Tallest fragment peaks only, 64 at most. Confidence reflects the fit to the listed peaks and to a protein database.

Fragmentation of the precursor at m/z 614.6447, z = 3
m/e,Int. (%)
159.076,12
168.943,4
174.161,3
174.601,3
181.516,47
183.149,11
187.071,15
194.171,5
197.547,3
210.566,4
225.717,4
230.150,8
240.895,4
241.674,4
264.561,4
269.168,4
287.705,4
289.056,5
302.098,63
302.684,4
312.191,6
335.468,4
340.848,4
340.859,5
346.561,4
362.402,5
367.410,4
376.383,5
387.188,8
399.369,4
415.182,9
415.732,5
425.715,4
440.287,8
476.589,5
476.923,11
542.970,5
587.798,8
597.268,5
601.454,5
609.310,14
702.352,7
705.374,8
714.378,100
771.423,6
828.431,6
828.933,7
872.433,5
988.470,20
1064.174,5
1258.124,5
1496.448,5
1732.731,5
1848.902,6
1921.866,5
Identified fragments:
988.470 → y10
609.310 → y12++ +TK
714.378 → y14++ +PI
828.431 → y16++ +DL
187.071 → b2 +DA
302.098 → b3 +D
415.182 → b4 +L
705.374 → y14-H2O++
159.076 → a2
387.188 → a4
230.150 → int TK
312.191 → int PIT
440.287 → int PITK
828.933 → y16++ 13C
Candidates:
#1 DADLPITKGPQTTGENGK, very likely, 90%
Chemical formula: C77H128N22O30
Error: -2.4 ppm
Share of listed intensity explained: 54%
Species: Chlamydomonas reinhardtii
Residues the ladder does not order: D1-A2, P5-I6, T7-K8, G9-K18

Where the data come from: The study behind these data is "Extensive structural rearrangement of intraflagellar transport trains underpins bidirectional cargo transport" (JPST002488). Source species: Chlamydomonas reinhardtii. Recorded for this sample: strain: CC-4422 (dhc1b-3, mt+); genotype: dhc1b-3 temperature-sensitive dynein-2 heavy chain mutant; material: cilia; treatment: 34 °C for 10 hours, in situ DSSO cross-linking; medium: Tris-acetate-phosphate (TAP); extract: DSSO cross-linked peptides, size exclusion chromatography fraction; fraction: SEC C4. Protein digestion was performed with trypsin. MS instrument: Orbitrap Eclipse.